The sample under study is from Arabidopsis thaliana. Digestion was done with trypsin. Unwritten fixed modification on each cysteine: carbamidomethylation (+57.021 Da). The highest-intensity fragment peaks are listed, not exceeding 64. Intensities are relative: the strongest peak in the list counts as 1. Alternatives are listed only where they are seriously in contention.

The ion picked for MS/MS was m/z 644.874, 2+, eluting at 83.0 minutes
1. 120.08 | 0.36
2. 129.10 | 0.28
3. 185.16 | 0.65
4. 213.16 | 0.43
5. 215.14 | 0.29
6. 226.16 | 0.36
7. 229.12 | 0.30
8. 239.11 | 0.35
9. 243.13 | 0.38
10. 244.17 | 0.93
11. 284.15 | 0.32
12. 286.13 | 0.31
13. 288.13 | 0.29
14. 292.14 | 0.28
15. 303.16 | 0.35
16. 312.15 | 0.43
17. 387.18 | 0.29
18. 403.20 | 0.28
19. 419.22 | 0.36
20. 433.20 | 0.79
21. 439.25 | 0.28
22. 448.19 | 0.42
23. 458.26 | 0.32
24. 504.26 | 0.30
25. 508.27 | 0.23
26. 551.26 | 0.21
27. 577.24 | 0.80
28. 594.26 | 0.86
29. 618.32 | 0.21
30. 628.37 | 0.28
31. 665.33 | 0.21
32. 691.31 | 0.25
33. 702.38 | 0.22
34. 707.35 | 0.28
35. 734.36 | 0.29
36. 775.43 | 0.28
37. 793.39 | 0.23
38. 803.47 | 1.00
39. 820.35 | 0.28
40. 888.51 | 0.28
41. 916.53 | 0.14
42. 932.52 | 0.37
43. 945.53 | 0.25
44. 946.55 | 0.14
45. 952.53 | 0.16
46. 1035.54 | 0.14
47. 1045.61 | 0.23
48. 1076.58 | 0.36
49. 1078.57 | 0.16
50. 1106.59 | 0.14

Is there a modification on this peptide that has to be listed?
No modifications to list.

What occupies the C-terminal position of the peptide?
K, that is, lysine.

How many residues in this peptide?
12 amino acid residues.

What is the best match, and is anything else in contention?
#1 IVMGLFGEVVPK: 0.99

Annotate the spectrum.
185.16 [a2], 213.16 [b2], 226.16 [y2-H2O], 244.17 [y2], 628.37 [y6], 775.43 [y7], 888.51 [y8], 945.53 [y9], 1076.58 [y10]

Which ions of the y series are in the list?
y2, y6, y7, y8, y9 and y10.

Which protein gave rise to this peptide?
Peptidyl-prolyl cis-trans isomerase CYP20-3, chloroplastic (CYP20-3, P34791), residues 111 to 122 (not unique: other genes encoding it, 2).

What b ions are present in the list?
b2.

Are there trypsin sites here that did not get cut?
It has none.